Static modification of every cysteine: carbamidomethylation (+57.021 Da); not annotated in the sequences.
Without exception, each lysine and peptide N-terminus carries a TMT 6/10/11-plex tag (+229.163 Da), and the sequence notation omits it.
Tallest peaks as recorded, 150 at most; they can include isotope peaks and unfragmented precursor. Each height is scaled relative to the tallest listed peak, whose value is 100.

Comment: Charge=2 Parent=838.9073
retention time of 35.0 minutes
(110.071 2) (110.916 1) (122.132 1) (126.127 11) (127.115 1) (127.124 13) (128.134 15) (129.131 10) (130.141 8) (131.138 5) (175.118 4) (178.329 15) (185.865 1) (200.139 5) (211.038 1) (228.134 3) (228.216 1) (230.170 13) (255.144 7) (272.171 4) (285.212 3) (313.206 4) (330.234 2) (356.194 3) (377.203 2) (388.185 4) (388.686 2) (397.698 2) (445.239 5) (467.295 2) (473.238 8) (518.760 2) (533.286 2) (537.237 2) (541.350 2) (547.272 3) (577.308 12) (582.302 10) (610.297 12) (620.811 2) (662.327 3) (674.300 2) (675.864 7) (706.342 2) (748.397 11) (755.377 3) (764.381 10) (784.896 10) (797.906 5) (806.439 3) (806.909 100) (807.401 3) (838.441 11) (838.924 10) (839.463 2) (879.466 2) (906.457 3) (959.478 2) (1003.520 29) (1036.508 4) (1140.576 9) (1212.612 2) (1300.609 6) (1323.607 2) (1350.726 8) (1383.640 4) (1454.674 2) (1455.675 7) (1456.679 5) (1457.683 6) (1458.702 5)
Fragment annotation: y1 175.118; y2 272.171; y5 577.308; y6 706.342; y8 906.457; y9 1003.520; y10 1140.576; y11 1300.609; b1 377.203; b2 537.237; b3 674.300; y2-NH3 255.144; y3-NH3 356.194; b2-CH4SO 473.238; b3-CH4SO 610.297; b7-CH4SO 1036.508; parent-CH4SO 2+ 806.909; imm H 110.071; tag ion 230.170; reporter ion 126.127; reporter ion 127.124; reporter ion 128.134; reporter ion 129.131; reporter ion 130.141; reporter ion 131.138
Proposed sequence: M(ox)CHPSIEGFTPR
Certainty: 0.99
Molecular formula: C69[13C]4H114N19[15N]O21S2
Calculated mass: 1675.8013 Da
Mass error: -0.8 ppm
Matched intensity: 59%
Cleavages seen: 8 of 11
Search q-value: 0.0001
Protein: Carbamoyl-phosphate synthase [ammonia], mitochondrial (CPS1, P31327)
Organism: Homo sapiens
Residues whose order the peaks leave open: S5-I6, G8-T10

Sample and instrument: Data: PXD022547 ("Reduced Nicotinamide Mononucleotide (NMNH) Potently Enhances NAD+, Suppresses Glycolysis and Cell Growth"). Species sampled: Homo sapiens. Recorded for this sample: material: cultured cells. Peptides were produced with trypsin as the protease. MS instrument: Orbitrap Fusion Lumos | fragmentation: HCD.